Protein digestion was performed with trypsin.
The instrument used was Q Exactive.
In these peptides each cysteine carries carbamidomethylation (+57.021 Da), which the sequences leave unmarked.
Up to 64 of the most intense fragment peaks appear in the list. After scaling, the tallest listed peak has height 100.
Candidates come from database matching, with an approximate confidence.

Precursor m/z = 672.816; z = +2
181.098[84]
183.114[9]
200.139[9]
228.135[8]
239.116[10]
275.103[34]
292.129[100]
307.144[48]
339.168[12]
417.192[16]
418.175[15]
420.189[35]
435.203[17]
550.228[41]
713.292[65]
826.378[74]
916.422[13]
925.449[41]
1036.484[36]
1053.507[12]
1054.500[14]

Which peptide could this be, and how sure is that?
1. YQQVLYDQCK - near certain, 99%

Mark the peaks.
292.13 b2+; 826.38 y6+; 713.29 y5+; 307.14 y2+; 550.23 y4+; 925.45 y7+; 1036.48 y8-NH3+; 420.19 b3+; 275.10 b2-NH3+; 435.20 y3+; 417.19 y3-H2O+; 418.18 y3-NH3+; 1053.51 y8+; 200.14 internal-QV-CO; 228.14 internal-QV

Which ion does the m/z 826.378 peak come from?
m/z 826.378 is y6+: the last 6 residues (LYDQCK), charge 1+.

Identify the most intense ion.
Assignment for m/z 292.129: b2+, i.e. the first 2 residues (YQ), charge 1+.

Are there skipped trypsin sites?
It has none.